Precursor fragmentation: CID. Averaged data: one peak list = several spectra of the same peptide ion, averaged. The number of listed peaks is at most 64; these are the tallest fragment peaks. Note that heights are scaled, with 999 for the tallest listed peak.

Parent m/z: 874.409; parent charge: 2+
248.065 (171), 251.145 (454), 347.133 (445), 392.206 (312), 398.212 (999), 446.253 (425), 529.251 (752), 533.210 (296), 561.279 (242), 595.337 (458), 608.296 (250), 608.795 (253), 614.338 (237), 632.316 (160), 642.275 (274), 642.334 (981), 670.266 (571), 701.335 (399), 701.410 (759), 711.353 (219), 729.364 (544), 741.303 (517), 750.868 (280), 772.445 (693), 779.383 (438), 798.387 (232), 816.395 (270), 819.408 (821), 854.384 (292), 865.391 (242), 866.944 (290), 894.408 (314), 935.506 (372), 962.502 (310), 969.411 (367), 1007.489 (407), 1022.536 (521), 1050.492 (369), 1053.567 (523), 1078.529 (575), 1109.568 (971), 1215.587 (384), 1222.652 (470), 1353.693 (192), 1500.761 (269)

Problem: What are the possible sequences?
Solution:
1. SC[Carbamidomethyl]VWHALDFADGELK: 0.99

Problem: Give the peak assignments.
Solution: y4 446.253, y5 561.279, y6 632.316, y7 779.383, y8 894.408, y9 1007.489, y10 1078.529, y11 1215.587, y11²⁺ 608.296, y12²⁺ 701.335, y13²⁺ 750.868, b2 248.065, b3 347.133, b4 533.210, b5 670.266, b6 741.303, b7 854.384, b8 969.411, a5 642.275, precursor-H2O²⁺ 865.391, y11²⁺ isotope 608.795

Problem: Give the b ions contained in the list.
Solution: b2, b3, b4, b5, b6, b7 and b8.

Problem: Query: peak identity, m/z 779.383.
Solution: The identity of the m/z 779.383 peak is y7: the last 7 residues (FADGELK), charge 1+.